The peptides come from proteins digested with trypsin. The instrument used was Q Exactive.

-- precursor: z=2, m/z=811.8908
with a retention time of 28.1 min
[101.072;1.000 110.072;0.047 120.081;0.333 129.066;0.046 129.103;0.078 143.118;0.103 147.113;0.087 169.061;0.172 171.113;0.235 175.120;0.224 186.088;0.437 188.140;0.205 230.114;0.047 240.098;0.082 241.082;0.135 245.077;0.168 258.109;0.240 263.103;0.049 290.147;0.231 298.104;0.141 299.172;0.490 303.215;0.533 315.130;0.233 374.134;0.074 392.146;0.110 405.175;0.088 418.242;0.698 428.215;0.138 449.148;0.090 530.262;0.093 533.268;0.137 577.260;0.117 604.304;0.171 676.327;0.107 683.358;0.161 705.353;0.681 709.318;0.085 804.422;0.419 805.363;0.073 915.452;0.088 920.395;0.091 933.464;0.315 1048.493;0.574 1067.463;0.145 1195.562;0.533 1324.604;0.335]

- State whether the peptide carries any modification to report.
  No modification to report.

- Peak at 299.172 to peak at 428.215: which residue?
  Measured gap 129.043 versus residue mass 129.043: a match to glutamate (E).

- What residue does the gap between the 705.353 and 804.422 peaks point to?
  The separation is 99.069, consistent with valine (V) at residue mass 99.068.

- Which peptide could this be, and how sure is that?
  * LGQEFDEVTADDRK (very high, 99%)

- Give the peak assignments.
  147.11 → y1
303.22 → y2
418.24 → y3
533.27 → y4
604.30 → y5
705.35 → y6
804.42 → y7
933.46 → y8
1048.49 → y9
1195.56 → y10
1324.60 → y11
171.11 → b2
299.17 → b3
428.22 → b4
129.10 → y1-H2O
915.45 → y8-H2O
143.12 → a2
186.09 → int GQ
230.11 → int QE-CO
240.10 → int QE-H2O
245.08 → int DE
258.11 → int QE
263.10 → int FD
315.13 → int GQE
374.13 → int EFD-H2O
392.15 → int EFD
405.18 → int QEF
101.07 → imm Q
120.08 → imm F

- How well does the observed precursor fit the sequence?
  Error in ppm: +5.3 (calculated m/z 811.8865).

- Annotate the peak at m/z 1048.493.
  m/z 1048.493 is labelled y9, which refers to the last 9 residues (DEVTADDRK), charge 1+.